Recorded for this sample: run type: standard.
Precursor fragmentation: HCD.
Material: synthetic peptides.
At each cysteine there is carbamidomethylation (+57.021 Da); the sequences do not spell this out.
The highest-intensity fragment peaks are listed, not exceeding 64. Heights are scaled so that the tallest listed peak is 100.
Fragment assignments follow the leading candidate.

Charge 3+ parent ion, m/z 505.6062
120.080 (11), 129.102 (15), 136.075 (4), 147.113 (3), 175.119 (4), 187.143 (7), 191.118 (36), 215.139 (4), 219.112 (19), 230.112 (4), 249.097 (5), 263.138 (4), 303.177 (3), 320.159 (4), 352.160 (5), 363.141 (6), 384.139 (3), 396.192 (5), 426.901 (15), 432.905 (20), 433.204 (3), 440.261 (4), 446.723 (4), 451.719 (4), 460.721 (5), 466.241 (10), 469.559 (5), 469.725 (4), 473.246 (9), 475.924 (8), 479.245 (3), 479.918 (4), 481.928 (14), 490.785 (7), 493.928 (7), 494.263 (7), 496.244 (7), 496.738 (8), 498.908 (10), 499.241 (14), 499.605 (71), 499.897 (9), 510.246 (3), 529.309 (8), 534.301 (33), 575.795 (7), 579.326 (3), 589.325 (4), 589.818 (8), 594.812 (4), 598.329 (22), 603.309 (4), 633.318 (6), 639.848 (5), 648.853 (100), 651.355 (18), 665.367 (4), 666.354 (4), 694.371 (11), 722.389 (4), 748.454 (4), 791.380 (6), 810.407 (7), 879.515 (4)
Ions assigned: imm F = 120.080 | y1 = 175.119 | int. LT-CO = 187.143 | a2 = 191.118 | int. LT = 215.139 | b2 = 219.112 | int. TQ = 230.112 | y2 = 303.177 | b3 = 320.159 | y11+++ = 432.905 | y7++ = 440.261 | y12+++ = 481.928 | y8++ = 490.785 | precursor-H2O+++ = 499.605 | y9++ = 534.301 | y10-H2O++ = 589.325 | y10-NH3++ = 589.818 | y10++ = 598.329 | y11-H2O++ = 639.848 | y11++ = 648.853 | y12++ = 722.389 | y7 = 879.515
ID: AFTQSTPLTKHQR
Match probability: 0.99
Molecular formula: C66H107N21O20 | Mass error: -2.2 ppm | Share of listed intensity explained: 58% | Bonds covered: 8 of 12 | Precursor neutral mass: 1513.797 Da | Order not shown by the fragments: P7-H11